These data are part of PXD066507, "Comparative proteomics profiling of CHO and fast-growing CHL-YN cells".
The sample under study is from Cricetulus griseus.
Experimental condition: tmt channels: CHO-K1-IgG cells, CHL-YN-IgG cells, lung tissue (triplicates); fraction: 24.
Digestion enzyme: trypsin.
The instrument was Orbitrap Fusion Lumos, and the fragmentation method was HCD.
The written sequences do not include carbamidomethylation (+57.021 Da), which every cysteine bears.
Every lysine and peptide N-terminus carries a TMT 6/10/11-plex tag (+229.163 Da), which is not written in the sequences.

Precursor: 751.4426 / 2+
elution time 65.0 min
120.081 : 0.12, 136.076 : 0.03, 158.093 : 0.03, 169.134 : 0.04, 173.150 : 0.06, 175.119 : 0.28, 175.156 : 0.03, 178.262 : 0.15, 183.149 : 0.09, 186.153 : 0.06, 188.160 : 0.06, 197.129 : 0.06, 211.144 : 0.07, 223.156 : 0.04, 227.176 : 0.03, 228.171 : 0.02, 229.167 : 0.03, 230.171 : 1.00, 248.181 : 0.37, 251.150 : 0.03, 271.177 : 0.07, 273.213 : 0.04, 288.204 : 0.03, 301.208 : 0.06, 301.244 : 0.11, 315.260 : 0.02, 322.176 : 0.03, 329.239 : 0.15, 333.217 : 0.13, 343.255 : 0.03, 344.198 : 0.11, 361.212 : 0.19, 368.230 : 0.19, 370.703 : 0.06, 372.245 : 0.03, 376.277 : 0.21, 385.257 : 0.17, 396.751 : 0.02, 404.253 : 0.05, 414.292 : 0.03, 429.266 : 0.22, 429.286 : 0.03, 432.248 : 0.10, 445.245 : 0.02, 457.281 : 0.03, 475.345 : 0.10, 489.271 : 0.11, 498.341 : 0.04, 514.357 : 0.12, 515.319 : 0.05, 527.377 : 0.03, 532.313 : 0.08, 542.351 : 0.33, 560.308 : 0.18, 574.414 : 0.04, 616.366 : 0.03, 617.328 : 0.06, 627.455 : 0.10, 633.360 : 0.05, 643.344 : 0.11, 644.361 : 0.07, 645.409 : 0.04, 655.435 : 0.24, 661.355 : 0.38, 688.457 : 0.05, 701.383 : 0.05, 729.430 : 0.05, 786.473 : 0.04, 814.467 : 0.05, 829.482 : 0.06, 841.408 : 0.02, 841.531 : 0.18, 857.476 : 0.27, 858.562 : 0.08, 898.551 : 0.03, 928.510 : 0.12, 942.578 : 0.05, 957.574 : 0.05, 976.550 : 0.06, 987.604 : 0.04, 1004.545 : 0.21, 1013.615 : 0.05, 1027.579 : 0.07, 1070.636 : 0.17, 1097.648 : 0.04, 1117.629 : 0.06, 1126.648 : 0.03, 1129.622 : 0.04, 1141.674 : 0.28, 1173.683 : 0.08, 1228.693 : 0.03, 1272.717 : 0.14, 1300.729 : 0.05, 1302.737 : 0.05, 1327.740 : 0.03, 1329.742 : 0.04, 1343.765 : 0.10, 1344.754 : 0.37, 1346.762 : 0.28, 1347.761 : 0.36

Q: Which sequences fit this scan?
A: MAGATPVFIPLR
ID confidence: 0.99
Other candidates: none

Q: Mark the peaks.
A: immonium F at 120.081, y1-NH3+ at 158.093, y1+ at 175.119, cleaved tag at 230.171, y2-NH3+ at 271.177, y2+ at 288.204, a1+ at 333.217, internal-PVF at 344.198, b1+ at 361.212, y3-NH3+ at 368.230, y3+ at 385.257, a2+ at 404.253, b2+ at 432.248, internal-TPVF at 445.245, internal-PVFI at 457.281, b3+ at 489.271, y4+ at 498.341, a4+ at 532.313, b4+ at 560.308, a5+ at 633.360, b5-H2O+ at 643.344, y5+ at 645.409, b5+ at 661.355, a7+ at 829.482, y7+ at 841.531, b7+ at 857.476, y8+ at 942.578, a8+ at 976.550, b8+ at 1004.545, y9+ at 1013.615, y10+ at 1070.636, b9+ at 1117.629, y11+ at 1141.674

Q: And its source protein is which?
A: Kynurenine--oxoglutarate transaminase 3 (Kyat3, A0A9J7FAV6), residues 168 to 179 (shared; other genes: 3).

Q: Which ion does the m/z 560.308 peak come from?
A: Peak m/z 560.308 -> b4+: the first 4 residues (MAGA), charge 1+.

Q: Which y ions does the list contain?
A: y1, y2, y3, y4, y5, y7, y8, y9, y10 and y11.